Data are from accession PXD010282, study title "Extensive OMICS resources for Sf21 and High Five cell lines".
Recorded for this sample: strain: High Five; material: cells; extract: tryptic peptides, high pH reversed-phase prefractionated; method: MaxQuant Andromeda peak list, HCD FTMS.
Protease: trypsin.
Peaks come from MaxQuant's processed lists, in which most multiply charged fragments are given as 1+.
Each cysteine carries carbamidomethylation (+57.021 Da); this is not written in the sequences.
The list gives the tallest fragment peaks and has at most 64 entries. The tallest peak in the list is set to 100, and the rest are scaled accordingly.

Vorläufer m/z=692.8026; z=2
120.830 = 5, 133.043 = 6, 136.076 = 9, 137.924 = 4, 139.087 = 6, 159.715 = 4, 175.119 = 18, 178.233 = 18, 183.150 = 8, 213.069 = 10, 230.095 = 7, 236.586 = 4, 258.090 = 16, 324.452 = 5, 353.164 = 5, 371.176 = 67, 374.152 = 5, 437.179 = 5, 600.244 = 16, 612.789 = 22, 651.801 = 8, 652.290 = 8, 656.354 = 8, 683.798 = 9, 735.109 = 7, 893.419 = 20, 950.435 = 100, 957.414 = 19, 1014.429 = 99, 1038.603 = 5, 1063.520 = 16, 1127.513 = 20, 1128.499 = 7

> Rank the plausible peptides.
{"CPLGGNSVYM[Oxidation]DR": "confident, 99%"}

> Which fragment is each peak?
y9-CH4SO = 950.435 | y9 = 1014.429 | b3 = 371.176 | y11++ = 612.789 | y10 = 1127.513 | y8 = 957.414 | y1 = 175.119 | y10-CH4SO = 1063.520 | b2 = 258.090 | y4 = 600.244 | parent-H2O++ = 683.798 | imm. Y = 136.076 | a2 = 230.095 | a1 = 133.043 | b3-H2O = 353.164 | y3 = 437.179

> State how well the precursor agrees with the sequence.
Error -0.3 ppm vs. calculated m/z 692.8028.

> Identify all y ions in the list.
y1, y3, y4, y8, y9, y10 and y11.

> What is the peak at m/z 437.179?
What appears at m/z 437.179 is y3, namely the last 3 residues (MDR), charge 1+.